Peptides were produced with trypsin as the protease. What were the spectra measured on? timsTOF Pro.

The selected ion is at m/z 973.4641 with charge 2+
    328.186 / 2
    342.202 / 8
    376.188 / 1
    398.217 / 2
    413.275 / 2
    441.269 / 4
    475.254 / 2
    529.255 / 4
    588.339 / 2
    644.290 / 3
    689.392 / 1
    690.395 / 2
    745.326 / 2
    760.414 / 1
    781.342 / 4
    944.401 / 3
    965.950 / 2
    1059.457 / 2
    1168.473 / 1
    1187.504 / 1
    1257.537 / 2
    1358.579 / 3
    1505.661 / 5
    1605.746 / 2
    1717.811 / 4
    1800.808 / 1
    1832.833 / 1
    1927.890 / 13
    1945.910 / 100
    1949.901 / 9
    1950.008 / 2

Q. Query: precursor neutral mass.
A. 1944.914 Da, the result of (m/z minus 1.00728) times 2.

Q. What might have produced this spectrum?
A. LDLVFTAQNYHDMHNK (0.99)

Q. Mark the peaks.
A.
1945.910 p
342.202 b3
1505.661 y12
441.269 b4
1717.811 y14
529.255 y4
781.342 y6
644.290 y5
1358.579 y11
944.401 y7
475.254 int(DLVF)
398.217 y3
413.275 a4
328.186 int(DLV)
1257.537 y10
588.339 b5
1832.833 y15
760.414 b7
689.392 b6

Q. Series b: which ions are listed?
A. b3, b4, b5, b6 and b7.

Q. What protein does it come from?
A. Methyltransferase (CCNA_01415, A0A0H3C813), residues 149 to 164.

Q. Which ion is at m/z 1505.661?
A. m/z 1505.661 is identified as y12, representing the last 12 residues (FTAQNYHDMHNK), charge 1+.

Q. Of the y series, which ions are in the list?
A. y3, y4, y5, y6, y7, y10, y11, y12, y14 and y15.